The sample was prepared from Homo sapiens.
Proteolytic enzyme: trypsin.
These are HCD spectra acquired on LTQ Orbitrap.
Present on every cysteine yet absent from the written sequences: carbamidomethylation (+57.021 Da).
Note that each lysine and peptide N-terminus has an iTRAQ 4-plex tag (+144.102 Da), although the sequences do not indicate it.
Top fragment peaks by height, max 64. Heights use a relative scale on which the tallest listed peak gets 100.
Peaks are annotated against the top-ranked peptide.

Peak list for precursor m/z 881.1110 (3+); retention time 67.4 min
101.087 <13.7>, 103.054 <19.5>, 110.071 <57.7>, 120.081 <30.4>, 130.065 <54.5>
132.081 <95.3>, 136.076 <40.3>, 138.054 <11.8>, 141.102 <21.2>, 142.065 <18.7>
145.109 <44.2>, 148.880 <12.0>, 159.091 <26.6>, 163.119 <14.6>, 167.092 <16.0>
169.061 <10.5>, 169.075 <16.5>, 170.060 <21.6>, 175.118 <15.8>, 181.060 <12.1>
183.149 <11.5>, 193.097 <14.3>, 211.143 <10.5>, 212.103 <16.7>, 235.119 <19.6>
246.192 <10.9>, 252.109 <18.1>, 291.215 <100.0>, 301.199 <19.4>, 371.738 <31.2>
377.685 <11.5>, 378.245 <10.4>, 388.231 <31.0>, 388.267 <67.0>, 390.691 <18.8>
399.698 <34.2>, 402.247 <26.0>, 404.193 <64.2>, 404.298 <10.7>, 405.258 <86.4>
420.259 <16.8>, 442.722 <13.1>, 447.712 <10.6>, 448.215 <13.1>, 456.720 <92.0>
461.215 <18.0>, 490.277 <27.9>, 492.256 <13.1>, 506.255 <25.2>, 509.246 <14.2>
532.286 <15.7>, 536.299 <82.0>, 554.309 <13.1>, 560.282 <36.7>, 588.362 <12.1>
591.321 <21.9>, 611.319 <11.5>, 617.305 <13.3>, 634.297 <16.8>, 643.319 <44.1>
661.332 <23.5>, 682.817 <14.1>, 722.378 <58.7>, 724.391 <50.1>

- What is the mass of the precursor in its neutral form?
  The neutral mass is 2640.311 Da, from (m/z − 1.00728) × 3.

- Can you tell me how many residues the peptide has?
  23 amino acid residues.

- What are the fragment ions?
  y1 +R (175.118), y4 +AIM (490.277), y6 +PH (724.391), y9(2+) +YAL (536.299), b3 +SGD (404.193), b4 +G (461.215), b5 +V (560.282), b6 +T (661.332), b7(2+) +H (399.698), b8(2+) +N (456.720), b9(2+) +V (506.255), b11(2+) +PI (611.319), b6-H2O (643.319), b7-H2O(2+) (390.691), b8-H2O(2+) (447.712), a5 (532.286), imm. H (110.071), imm. Y (136.076), intact tag (145.109)

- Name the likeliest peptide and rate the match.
  SGDGVTHNVPIYEGYALPHAIMR
Probability correct: 0.99

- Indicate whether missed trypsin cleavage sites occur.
  No, none.

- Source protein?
  Actin, alpha skeletal muscle (ACTA1, P68133), residues 157 to 179; number of other genes with the same peptide: 3.